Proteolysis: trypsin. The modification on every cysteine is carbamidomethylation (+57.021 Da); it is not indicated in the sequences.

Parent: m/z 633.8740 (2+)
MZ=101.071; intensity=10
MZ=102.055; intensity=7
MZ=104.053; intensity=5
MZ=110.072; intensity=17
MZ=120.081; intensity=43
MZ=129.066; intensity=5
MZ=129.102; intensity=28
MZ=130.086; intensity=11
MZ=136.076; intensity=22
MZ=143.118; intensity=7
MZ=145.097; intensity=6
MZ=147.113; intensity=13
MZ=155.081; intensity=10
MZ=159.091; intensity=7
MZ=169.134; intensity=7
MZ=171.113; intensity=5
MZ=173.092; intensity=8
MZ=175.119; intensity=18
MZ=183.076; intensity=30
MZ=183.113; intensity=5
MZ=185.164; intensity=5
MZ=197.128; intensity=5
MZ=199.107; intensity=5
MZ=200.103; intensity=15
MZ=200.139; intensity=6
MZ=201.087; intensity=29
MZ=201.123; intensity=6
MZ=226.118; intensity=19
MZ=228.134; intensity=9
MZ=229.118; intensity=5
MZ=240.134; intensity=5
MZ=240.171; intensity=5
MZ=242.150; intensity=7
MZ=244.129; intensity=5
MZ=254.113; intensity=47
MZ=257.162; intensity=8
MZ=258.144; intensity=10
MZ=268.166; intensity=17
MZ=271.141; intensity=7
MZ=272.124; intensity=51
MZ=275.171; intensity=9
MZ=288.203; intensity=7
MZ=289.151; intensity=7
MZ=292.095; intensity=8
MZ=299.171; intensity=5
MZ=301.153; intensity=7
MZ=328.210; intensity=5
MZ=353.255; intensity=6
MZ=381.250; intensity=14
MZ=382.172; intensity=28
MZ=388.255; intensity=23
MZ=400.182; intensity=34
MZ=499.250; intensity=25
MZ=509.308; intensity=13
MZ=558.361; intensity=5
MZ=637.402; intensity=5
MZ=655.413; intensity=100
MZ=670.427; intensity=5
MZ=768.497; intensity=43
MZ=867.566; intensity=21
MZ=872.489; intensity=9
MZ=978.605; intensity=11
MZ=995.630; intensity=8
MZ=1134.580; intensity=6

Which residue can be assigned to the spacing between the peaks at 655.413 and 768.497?
They sit 113.084 apart, and that matches leucine or isoleucine (L/I) (residue mass 113.084).

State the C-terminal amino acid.
K, that is, lysine.

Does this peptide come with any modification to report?
Yes, the peptide carries acetylation on the N-terminus.

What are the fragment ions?
immonium Q at 101.071 | y1-H2O at 129.102 | y1-NH3 at 130.086 | internal-GI-CO at 143.118 | y1 at 147.113 | internal-PG at 155.081 | internal-GI at 171.113 | a2 at 173.092 | b2-H2O at 183.076 | internal-AQ at 200.103 | internal-QV-CO at 200.139 | b2 at 201.087 | internal-QV at 228.134 | internal-LQ at 242.150 | a3 at 244.129 | b3-H2O at 254.113 | y2-H2O at 257.162 | y2-NH3 at 258.144 | internal-LPG at 268.166 | b3 at 272.124 | y2 at 275.171 | internal-AQV at 299.171 | internal-TAQ at 301.153 | y6 2+ at 328.210 | internal-LPGI at 381.250 | b4-H2O at 382.172 | y3 at 388.255 | b4 at 400.182 | b5 at 499.250 | internal-PGILQ at 509.308 | y5 at 558.361 | y6 at 655.413 | y7 at 768.497 | y8 at 867.566 | y9-NH3 at 978.605 | y9 at 995.630

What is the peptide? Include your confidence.
  [Acetyl]-GTAQVLPGILQK: 0.99

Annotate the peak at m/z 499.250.
m/z 499.250, ion b5, the first 5 residues (GTAQV), charge 1+.

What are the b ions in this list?
b2, b3, b4 and b5.

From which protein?
Disks large-associated protein 2 (Dlgap2, Q8BJ42), residues 2 to 13.

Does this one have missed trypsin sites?
Count: 0.